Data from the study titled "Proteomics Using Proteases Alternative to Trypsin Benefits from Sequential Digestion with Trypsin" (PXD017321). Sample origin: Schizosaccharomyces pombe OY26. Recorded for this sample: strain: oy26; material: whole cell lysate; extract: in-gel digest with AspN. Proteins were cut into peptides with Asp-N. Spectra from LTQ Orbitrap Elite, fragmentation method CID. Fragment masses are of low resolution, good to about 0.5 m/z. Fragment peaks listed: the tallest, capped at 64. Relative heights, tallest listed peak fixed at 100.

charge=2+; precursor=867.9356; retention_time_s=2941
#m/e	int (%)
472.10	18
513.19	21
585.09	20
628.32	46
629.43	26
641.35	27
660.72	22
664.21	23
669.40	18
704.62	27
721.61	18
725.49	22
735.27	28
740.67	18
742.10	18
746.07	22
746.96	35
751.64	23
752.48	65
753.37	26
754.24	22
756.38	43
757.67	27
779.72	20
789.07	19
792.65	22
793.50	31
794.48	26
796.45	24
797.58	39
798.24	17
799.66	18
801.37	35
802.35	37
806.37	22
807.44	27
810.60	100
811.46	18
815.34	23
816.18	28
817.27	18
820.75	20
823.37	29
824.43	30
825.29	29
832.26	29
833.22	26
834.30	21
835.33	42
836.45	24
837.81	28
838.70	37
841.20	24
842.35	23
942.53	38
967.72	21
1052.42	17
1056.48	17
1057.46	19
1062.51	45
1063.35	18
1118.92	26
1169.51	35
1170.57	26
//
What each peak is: 793.50 is y_8 | 746.07 is y_14^2 | 810.60 is y_15^2 +E | 628.32 is b_5 | 756.38 is b_6 +K | 942.53 is b_8 +SV | 1056.48 is b_9 +N | 1169.51 is b_10 +L | 1170.57 is b_10 13C
ID: DERVQKSVNLNASSTS (prob. 0.99)
Formula: C69H119N23O29
Monoisotopic mass: 1733.8544 Da
Bond coverage: 7 of 15
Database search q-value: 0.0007
Protein: ATP-dependent RNA helicase has1 (has1, Q09916)
Order taken from the database: R3-Q5, S7-V8, N11-S16